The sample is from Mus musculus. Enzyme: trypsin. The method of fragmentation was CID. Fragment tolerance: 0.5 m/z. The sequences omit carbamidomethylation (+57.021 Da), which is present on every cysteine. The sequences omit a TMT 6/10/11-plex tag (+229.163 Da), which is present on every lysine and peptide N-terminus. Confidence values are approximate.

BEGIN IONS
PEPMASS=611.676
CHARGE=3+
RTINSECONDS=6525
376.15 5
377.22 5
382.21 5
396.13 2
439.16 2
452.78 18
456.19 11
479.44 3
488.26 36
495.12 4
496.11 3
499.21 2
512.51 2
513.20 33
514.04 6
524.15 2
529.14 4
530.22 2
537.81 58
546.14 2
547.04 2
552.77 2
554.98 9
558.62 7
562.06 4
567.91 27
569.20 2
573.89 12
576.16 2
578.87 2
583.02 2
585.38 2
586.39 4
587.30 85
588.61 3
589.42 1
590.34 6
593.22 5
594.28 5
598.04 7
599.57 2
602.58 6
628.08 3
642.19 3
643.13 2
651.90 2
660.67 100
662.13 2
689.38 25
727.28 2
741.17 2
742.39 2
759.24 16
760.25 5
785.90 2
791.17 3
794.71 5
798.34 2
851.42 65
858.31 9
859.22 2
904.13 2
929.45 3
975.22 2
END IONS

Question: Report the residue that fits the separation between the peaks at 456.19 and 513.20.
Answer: Peak-to-peak difference 57.01; matches glycine (G), residue mass 57.02.

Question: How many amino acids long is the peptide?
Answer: Its length is 15 residues.

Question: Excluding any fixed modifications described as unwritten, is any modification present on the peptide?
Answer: Modifications to report: none.

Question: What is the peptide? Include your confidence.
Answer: MTNTNLAVVFGPNLL - very strong

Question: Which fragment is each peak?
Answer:
b(6)(2+) 452.78
y(4) 456.19
b(7)(2+) 488.26
y(5) 513.20
y(5) 13C 514.04
b(8)(2+) 537.81
b(3) 576.16
b(9)(2+) 587.30
b(10)(2+) 660.67
b(11)(2+) 689.38
y(7) 759.24
y(7) 13C 760.25
b(5) 791.17
b(14)(2+) 851.42
y(8) 858.31
y(8) 13C 859.22
y(9) 929.45